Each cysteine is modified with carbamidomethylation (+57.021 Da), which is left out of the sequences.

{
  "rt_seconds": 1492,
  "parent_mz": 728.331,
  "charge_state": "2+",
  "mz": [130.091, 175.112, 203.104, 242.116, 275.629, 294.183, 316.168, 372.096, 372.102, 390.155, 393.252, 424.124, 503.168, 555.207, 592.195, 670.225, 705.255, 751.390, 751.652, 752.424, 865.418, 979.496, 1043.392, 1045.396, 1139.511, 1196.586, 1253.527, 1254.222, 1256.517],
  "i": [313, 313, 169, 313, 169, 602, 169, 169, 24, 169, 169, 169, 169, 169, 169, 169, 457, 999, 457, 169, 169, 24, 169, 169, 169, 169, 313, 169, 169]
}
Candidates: {"TTGGCNNPCTVFK": "good, 90%"}
Theoretical neutral mass: 1454.6282 Da
Cleavages seen: 7 of 12
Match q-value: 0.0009
Order not shown by the fragments: P8-T10, F12-K13
Labelled peaks: 130.091 y1-17, 175.112 a2, 203.104 b2, 242.116 b3-18, 294.183 y2, 393.252 y3, 705.255 b7, 751.390 y6, 865.418 y7, 979.496 y8, 1045.396 b10-18, 1139.511 y9, 1253.527 y11

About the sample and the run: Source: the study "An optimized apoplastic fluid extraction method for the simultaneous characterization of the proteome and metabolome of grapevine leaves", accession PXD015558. Species: Vitis vinifera. The sample: material: leaf apoplastic fluid; extract: apoplastic proteins, methanol/ammonium acetate precipitated, in-gel trypsin digest. The digestion used trypsin. Spectra from TripleTOF 6600.